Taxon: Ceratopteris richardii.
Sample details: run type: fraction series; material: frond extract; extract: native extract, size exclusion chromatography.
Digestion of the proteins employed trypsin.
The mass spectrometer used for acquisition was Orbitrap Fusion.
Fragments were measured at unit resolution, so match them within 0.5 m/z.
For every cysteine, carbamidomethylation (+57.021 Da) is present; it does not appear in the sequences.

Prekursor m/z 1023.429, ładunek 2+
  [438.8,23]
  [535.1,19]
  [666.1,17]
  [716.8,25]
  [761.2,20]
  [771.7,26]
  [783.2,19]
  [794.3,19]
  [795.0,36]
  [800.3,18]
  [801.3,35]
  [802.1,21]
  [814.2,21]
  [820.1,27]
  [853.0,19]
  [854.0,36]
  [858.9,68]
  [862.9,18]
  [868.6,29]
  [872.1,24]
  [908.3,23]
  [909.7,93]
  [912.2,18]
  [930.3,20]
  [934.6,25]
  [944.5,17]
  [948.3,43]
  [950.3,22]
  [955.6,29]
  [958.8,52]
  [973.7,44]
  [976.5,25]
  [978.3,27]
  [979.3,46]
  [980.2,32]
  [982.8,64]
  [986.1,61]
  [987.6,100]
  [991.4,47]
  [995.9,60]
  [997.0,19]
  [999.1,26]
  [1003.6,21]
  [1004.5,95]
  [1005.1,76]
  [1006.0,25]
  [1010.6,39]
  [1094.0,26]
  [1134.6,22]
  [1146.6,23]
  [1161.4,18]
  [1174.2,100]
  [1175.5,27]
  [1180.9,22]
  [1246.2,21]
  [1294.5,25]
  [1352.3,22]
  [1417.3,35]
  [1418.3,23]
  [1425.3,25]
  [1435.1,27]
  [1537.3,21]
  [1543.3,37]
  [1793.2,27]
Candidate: LDTPSDGDAPFM(+15.99)M(+15.99)EGMTAK (55%); else LDTPSDGDAPFM(+15.99)MEGM(+15.99)TAK (25%); else LDTPSDGDAPFMM(+15.99)EGM(+15.99)TAK (10%)
Observed mass: 2044.843 Da
Peaks accounted for (first sequence): {"y7": 783.2, "b8": 801.3, "b8 13C": 802.1, "y16++": 858.9, "b9": 872.1, "y17++": 909.7, "y8-H2O": 912.2, "y8": 930.3, "y10": 1174.2, "y13": 1417.3, "y13 13C": 1418.3}